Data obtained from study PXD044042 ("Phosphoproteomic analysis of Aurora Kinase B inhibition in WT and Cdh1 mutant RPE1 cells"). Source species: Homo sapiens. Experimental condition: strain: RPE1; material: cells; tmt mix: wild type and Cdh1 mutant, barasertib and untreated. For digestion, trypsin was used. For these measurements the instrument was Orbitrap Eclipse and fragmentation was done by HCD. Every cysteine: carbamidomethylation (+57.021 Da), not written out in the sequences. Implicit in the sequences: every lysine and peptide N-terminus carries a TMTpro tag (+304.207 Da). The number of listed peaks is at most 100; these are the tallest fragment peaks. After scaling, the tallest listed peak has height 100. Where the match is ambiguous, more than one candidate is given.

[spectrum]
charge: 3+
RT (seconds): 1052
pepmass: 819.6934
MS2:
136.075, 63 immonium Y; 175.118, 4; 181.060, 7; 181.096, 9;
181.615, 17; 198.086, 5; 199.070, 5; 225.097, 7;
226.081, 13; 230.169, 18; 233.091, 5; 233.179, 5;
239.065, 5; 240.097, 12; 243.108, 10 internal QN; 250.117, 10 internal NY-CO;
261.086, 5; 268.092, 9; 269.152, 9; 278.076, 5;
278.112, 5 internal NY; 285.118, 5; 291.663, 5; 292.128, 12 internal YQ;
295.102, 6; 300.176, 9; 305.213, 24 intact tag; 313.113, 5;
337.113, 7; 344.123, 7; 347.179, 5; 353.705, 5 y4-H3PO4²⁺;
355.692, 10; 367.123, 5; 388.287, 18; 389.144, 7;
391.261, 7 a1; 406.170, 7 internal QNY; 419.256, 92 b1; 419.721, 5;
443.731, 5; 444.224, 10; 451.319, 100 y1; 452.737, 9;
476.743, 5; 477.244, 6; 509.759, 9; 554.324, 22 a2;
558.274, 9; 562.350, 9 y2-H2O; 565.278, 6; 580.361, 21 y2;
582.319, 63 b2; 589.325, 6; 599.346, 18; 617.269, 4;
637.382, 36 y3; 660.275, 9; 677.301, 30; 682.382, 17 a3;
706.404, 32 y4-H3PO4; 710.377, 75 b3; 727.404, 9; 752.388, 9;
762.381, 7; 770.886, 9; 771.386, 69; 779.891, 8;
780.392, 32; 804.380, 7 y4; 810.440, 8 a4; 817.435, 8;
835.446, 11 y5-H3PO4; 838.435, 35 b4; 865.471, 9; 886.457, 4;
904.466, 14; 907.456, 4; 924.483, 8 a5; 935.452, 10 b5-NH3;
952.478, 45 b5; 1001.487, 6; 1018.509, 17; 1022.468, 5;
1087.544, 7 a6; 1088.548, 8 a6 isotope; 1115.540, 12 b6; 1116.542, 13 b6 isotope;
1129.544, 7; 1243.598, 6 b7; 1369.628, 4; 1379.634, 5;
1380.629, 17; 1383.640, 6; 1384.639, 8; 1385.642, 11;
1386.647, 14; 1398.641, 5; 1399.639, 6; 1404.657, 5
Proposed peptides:
- NYQQNYQNS(+79.97)ES(+79.97)GEK (99%)
Elemental formula: C85[13C]14H153N23[15N]4O41P2 | Theoretical neutral mass: 2456.0544 Da | Precursor error: +1.6 ppm | Intensity explained: 54% | Bond coverage: 11 of 13 | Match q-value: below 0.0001 | Protein: Y-box-binding protein 1 (YBX1, P67809) | Position in protein: 157-170 | Organism: Homo sapiens | Order taken from the database: N8-E10